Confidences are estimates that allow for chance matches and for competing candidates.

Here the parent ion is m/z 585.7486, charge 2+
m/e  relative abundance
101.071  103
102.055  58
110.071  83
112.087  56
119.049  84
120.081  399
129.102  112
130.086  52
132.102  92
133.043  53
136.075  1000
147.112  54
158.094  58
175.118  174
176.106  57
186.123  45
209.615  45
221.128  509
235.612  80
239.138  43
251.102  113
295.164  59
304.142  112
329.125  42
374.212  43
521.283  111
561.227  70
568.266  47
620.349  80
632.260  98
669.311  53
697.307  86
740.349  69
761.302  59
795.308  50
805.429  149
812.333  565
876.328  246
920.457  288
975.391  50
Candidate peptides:
1. RM(+15.99)PC(+57.02)AEDYL (almost certain)
Modifications: oxidation on M2 and carbamidomethylation on C4
Molecular formula: C48H75N13O17S2
Calculated mass: 1169.4845 Da
Precursor error: -1.6 ppm
Cleavages seen: 6 of 8
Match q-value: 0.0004
Species: Homo sapiens
Measured neutral mass: 1169.483 Da
Peptide ends: one end was not made by the enzyme
Order not fixed by the main ion series: R1-M2, P3-C4
Assigned peaks: imm(E) at 102.055, imm(R-NH3) at 112.087, y1+ at 132.102, imm(C(cam)) at 133.043, imm(Y) at 136.075, y2+ at 295.164, b2+ at 304.142, int(PC(+57.02)A) at 329.125, b4+ at 561.227, b5-CH4SO+ at 568.266, b5+ at 632.260, b6-CH4SO+ at 697.307, b6+ at 761.302, b7-CH4SO+ at 812.333, b7+ at 876.328, b8-CH4SO+ at 975.391

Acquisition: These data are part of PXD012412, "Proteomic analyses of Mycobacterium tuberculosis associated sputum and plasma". The study's record names Mycobacterium tuberculosis and Homo sapiens. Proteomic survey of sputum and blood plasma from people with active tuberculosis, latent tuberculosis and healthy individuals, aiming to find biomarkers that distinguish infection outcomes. Enzymatic digestion was performed using trypsin. The instrument in this experiment was Q Exactive; ions were fragmented by HCD.